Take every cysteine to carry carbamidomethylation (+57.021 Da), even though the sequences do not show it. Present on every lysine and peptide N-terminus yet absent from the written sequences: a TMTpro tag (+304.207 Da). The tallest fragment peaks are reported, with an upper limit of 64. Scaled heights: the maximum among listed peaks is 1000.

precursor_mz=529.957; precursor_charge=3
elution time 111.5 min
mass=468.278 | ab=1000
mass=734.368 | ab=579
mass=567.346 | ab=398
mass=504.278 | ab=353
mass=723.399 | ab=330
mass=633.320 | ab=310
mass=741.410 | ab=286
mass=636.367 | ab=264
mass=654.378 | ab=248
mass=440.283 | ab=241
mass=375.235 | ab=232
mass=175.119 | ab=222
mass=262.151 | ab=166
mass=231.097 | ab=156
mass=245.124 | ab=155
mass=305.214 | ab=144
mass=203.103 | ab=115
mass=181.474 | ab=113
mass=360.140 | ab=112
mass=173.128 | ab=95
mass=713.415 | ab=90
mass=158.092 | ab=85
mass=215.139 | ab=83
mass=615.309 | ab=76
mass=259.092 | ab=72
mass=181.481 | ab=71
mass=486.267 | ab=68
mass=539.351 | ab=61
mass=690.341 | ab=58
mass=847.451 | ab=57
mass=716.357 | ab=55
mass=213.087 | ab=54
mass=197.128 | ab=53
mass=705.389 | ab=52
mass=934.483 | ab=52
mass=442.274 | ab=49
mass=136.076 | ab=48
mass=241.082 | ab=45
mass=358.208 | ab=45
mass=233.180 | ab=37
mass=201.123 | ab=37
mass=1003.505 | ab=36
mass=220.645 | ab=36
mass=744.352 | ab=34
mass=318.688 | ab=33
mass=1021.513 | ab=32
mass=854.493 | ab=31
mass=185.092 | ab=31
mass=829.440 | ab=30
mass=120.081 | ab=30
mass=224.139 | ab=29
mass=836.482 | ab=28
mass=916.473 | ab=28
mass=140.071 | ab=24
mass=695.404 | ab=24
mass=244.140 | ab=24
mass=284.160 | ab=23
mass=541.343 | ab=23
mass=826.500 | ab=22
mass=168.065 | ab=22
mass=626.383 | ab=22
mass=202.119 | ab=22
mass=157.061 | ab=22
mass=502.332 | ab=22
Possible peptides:
- YVSSLTEEISR [0.99]
Mods: only the fixed ones
Source protein: Protein ERGIC-53 (Lman1, Q9D0F3)
Position in protein: 370-380
Protein's organism: Mus musculus
Order not shown by the fragments: none
Assignments:
ion	m/z
b1	468.28
y6	734.37
b2	567.35
y4	504.28
b4-H2O	723.40
y5	633.32
b4	741.41
b3-H2O	636.37
b3	654.38
a1	440.28
y3	375.24
y1	175.12
y2	262.15
TE internal	231.10
y2-NH3	245.12
cleaved tag	305.21
TE-CO internal	203.10
TEE internal	360.14
SL-CO internal	173.13
a4	713.42
y1-NH3	158.09
LT internal	215.14
y5-H2O	615.31
EE internal	259.09
y4-H2O	486.27
a2	539.35
y7	847.45
y6-H2O	716.36
TE-H2O internal	213.09
LT-H2O internal	197.13
y8	934.48
immonium Y	136.08
EE-H2O internal	241.08
y3-NH3	358.21
SL internal	201.12
y9-H2O	1003.51
y9	1021.51
b5	854.49
y7-H2O	829.44
b5-H2O	836.48
y8-H2O	916.47
y2-H2O	244.14
a5	826.50
a3	626.38

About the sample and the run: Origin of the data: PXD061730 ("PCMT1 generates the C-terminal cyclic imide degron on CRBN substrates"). Species listed for the study: Homo sapiens and Mus musculus. Experimental condition: run type: fraction series; material: hippocampus; tmt channels: wild type and Crbn knockout mice (4 each); fraction: 4. Digestion was done with trypsin. Instrument used: Orbitrap Eclipse. Fragmentation used: HCD.